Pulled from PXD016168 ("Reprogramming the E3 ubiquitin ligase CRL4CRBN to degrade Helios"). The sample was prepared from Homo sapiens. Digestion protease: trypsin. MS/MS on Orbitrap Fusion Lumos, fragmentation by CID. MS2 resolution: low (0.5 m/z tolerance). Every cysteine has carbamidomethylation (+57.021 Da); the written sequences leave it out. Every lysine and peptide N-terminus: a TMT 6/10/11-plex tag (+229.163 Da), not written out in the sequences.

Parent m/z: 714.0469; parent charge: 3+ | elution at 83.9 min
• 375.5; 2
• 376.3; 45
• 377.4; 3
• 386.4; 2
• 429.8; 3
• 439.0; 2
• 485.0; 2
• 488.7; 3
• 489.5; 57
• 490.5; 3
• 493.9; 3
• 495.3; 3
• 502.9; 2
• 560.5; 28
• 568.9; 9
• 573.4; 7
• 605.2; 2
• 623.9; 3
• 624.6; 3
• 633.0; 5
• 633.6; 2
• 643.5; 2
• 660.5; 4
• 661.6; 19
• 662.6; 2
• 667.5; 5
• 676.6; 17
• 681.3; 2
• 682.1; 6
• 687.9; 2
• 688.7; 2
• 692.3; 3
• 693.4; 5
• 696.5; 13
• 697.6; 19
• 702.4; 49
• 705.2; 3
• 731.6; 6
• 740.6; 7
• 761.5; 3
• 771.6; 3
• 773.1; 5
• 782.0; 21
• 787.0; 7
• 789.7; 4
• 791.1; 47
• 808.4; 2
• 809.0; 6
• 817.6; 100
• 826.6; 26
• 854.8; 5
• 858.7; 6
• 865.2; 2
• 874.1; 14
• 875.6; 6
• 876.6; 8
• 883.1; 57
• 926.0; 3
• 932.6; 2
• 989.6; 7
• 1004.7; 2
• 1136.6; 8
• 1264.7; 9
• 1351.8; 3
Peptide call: DDLSTNGGFQSQTAIK
How sure: 99%
Modifications: only the fixed ones; Chemical formula: C86[13C]8H152N22[15N]2O32; Mass error: -1.2 ppm; Explained intensity: 76%; Bond coverage: 13 of 15; Source protein: Dedicator of cytokinesis protein 10 (DOCK10, Q96BY6); Species: Homo sapiens; Measured neutral mass: 2139.119 Da; Order taken from the database: D1-L3
Identified fragments: 376.3: y1, 377.4: y1 13C, 489.5: y2, 490.5: y2 13C, 495.3: b8(2+), 560.5: y3, 568.9: b9(2+), 573.4: b3, 633.0: b10(2+), 643.5: y4-H2O, 660.5: b4, 661.6: y4, 662.6: y4 13C, 667.5: b11-H2O(2+), 676.6: b11(2+), 740.6: b12(2+), 761.5: b5, 771.6: y5-H2O, 782.0: b13-H2O(2+), 789.7: y5, 791.1: b13(2+), 817.6: b14-H2O(2+), 826.6: b14(2+), 858.7: y6-H2O, 874.1: b15-H2O(2+), 875.6: b6, 876.6: y6, 883.1: b15(2+), 932.6: b7, 989.6: b8, 1004.7: y7, 1136.6: b9, 1264.7: b10, 1351.8: b11